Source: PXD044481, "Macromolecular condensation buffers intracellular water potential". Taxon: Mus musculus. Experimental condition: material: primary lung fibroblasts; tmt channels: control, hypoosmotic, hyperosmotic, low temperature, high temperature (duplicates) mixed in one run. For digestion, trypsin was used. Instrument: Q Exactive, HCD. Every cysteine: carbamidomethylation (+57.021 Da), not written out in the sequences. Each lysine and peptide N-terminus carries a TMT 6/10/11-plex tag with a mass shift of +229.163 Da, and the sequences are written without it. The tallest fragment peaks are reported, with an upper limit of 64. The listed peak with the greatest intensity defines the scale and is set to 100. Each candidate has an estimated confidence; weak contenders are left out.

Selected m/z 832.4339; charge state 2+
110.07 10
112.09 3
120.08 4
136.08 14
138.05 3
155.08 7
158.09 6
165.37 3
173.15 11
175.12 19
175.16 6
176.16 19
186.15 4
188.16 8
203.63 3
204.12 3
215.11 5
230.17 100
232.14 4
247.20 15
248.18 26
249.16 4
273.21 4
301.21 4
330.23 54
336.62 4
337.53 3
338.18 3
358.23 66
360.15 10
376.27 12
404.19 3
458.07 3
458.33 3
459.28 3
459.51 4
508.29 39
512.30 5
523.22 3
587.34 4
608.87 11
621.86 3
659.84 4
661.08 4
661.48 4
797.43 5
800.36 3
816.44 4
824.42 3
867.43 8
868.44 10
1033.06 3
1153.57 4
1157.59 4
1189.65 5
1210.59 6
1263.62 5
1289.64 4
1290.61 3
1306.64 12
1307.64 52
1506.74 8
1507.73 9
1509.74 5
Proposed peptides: {"QPGPSTPFDYLGR": 0.99}
Elemental formula: C73[13C]4H115N18[15N]O22
Precursor error: -2.2 ppm
Explained intensity: 52%
Bond coverage: 6 of 12
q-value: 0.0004
Taxon: Mus musculus
Measured neutral mass: 1662.853 Da
Fragment matches: 175.12 = y1, 232.14 = y2, 508.29 = y4, 867.43 = y7, 1306.64 = y12, 358.23 = b1, 512.30 = b3, 797.43 = b6, 158.09 = y1-NH3, 215.11 = y2-NH3, 330.23 = a1, 360.15 = internal-PFD, 523.22 = internal-PFDY, 112.09 = R-NH3 immonium, 120.08 = F immonium, 136.08 = Y immonium, 230.17 = tag ion